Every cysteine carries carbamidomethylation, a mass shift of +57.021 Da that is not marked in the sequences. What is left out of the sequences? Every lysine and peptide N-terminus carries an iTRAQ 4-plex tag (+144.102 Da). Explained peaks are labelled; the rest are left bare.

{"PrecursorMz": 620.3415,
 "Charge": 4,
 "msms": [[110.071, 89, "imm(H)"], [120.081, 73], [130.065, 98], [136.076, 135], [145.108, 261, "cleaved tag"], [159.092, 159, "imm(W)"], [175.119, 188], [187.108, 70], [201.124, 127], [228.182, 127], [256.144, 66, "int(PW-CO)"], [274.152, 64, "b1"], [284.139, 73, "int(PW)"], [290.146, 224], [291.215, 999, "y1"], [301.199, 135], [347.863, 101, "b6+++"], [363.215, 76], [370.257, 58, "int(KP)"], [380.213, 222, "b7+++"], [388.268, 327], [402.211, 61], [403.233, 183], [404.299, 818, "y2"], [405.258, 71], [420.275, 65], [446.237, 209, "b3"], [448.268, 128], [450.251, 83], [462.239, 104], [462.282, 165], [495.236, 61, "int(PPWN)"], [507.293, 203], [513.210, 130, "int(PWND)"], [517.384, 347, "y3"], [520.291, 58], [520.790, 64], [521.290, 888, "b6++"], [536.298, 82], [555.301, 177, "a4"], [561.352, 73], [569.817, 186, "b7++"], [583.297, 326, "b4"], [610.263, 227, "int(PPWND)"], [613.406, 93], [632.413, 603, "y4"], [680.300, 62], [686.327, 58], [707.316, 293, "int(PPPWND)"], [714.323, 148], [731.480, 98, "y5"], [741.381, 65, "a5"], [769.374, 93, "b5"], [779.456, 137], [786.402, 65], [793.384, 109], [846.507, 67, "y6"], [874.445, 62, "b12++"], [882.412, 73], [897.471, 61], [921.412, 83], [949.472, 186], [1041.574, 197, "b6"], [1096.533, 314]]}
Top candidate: ETAHWKPPPWNDVDILK (99%)
Mods: only the fixed ones | Chemical formula: C108[13C]9H176N27[15N]3O29 | Precursor error: -2.6 ppm | Backbone bonds with an ion: 12 of 16 | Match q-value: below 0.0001 | Protein: NADH dehydrogenase [ubiquinone] iron-sulfur protein 2, mitochondrial (Ndufs2, Q91WD5) | Protein positions: 57-73 | Protein's organism: Mus musculus | Neutral mass: 2477.337 Da | Order not fixed by the main ion series: T2-A3, P8-N11

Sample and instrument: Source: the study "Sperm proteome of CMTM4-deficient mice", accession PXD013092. Sample species: Mus musculus. Sample conditions: material: sperm; itraq mix: Cmtm4 knockout and wild type. Digestion protease: trypsin. Acquired on Q Exactive.